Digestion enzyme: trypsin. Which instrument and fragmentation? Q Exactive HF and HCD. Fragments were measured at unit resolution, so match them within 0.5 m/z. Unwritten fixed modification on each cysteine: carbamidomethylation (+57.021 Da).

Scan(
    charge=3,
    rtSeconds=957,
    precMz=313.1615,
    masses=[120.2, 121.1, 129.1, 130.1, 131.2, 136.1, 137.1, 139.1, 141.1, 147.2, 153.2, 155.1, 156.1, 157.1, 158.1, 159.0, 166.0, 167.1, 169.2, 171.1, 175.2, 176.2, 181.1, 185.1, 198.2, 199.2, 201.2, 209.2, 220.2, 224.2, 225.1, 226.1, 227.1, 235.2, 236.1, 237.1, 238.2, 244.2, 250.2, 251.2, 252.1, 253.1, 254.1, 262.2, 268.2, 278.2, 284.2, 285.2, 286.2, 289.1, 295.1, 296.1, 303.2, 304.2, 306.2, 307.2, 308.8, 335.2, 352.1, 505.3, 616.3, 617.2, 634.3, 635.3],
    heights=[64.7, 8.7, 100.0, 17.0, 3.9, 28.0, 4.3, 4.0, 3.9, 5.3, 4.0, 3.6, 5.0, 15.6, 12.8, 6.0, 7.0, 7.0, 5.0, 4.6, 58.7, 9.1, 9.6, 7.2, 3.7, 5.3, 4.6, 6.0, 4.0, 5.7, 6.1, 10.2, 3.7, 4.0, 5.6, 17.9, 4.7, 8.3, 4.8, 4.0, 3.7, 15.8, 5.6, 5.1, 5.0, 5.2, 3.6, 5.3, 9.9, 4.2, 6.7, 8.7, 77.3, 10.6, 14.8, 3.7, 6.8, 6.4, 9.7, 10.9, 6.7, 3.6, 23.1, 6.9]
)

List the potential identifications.
1. FGVESDKR, probability 0.99

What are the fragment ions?
303.2 = y2 | 120.2 = imm. F | 175.2 = y1 | 634.3 = y5 | 253.1 = y4²⁺ | 157.1 = y1-H2O | 505.3 = y4 | 286.2 = b3-H2O or y2-NH3 | 244.2 = y4-H2O²⁺ | 285.2 = y2-H2O

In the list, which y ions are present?
y1, y2, y4 and y5.

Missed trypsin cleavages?
Number missed: 1, directly after K7.

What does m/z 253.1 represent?
The signal at m/z 253.1 corresponds to y4²⁺, namely the last 4 residues (SDKR), charge 2+.

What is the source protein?
Pericentriolar material 1 protein (PCM1, Q15154), residues 52 to 59.